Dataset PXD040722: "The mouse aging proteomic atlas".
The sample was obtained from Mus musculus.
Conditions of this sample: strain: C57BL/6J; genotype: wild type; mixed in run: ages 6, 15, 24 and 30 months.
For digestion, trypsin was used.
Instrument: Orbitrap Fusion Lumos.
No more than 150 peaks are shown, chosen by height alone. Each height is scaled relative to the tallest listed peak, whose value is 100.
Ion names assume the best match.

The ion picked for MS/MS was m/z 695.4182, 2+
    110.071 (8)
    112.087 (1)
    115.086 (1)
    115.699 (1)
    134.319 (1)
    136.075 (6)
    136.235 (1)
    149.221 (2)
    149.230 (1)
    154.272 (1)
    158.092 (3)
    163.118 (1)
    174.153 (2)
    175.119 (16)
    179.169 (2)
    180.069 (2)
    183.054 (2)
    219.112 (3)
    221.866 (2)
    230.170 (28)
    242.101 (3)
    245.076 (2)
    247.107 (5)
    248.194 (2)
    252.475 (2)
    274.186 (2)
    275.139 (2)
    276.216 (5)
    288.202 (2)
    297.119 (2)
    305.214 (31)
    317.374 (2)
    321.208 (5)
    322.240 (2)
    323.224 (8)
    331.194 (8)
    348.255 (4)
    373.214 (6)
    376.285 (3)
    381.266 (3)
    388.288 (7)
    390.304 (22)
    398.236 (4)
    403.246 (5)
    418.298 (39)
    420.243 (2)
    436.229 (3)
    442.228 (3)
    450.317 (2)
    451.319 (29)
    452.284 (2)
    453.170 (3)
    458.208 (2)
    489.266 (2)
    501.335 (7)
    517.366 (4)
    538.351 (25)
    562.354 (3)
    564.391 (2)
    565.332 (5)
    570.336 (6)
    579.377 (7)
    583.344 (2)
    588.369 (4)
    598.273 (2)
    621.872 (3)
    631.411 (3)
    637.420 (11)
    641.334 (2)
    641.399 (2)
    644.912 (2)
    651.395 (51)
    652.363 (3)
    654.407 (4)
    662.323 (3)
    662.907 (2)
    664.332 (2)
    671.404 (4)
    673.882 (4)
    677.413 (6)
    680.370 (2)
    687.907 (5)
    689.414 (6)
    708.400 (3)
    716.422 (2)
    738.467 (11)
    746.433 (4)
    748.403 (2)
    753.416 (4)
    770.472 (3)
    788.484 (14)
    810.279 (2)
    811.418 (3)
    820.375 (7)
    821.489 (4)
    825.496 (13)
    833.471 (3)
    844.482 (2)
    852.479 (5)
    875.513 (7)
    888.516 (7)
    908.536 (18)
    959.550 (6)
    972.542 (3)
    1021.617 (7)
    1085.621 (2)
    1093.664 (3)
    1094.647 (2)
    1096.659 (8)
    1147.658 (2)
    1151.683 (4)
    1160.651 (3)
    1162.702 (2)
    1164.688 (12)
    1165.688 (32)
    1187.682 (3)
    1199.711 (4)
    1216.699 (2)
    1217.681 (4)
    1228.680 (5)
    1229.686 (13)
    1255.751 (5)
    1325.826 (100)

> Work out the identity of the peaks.
y(1) +K[TMTpro]	451.319
y(2) +S	538.351
y(3) +V	637.420
y(4) +T	738.467
y(5) +S	825.496
y(6) +M[Oxidation]	972.542
b(1) +[TMTpro]-L	418.298
b(2) +M[Oxidation]	565.332
b(3) +S	652.363
b(4) +T	753.416
b(5) +V	852.479
y(6)-CH4SO	908.536
b(2)-CH4SO	501.335
b(3)-CH4SO	588.369
b(4)-CH4SO	689.414
b(5)-CH4SO	788.484
b(6)-CH4SO	875.513
a(1)	390.304
cleaved tag	305.214

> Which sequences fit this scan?
[TMTpro]-LM[Oxidation]STVSK[TMTpro]
Confidence in the match: 99%